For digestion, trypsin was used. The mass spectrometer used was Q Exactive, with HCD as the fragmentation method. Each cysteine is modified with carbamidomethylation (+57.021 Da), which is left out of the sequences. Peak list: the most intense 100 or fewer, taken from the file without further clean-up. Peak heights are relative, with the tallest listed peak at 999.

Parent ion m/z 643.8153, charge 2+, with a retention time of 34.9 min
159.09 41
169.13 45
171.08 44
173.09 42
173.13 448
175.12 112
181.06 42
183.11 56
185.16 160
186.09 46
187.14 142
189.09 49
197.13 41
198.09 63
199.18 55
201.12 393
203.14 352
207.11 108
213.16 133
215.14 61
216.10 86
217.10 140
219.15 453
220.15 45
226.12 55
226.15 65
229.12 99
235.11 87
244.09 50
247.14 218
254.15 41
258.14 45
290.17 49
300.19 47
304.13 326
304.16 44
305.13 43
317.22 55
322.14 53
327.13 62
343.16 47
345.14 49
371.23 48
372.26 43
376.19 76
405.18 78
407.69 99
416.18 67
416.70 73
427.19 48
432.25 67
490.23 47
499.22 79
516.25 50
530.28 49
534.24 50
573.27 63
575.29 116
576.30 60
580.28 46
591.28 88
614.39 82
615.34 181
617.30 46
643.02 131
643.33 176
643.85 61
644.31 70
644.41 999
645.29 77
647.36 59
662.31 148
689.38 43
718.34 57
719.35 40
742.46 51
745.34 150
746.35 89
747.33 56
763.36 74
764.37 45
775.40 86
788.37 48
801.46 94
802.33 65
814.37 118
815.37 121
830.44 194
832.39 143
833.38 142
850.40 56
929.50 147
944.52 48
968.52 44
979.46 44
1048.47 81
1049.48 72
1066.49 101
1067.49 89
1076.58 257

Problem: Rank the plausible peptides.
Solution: FVENTATSFSLA, 0.99

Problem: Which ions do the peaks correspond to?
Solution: y2 at 203.14; a2 at 219.15; a2 13C at 220.15; b2 at 247.14; y3 at 290.17; int SFS-H2O at 304.13; int SFS-H2O 13C at 305.13; int SFS at 322.14; int ENT-H2O at 327.13; int VEN at 343.16; int ENT at 345.14; b3 at 376.19; b4 at 490.23; b5-H2O at 573.27; b5 at 591.28; b6 at 662.31; b7-H2O at 745.34; b7-H2O 13C at 746.35; b7 at 763.36; b8-H2O at 832.39; b8 at 850.40; b9-H2O at 979.46; b10-H2O at 1066.49; b10-H2O 13C at 1067.49

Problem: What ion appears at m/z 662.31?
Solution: That peak, m/z 662.31, is b6: the first 6 residues (FVENTA), charge 1+.

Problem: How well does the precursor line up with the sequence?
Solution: Calculated m/z: 643.8168; error: -2.3 ppm.

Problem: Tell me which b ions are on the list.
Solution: b2, b3, b4, b5, b6, b7 and b8.

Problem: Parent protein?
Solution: Oxygen-evolving enhancer protein 2-2, chloroplastic (PSBP2, P18212, Nicotiana tabacum), residues 254 to 265 (other genes whose proteins hold it: 3).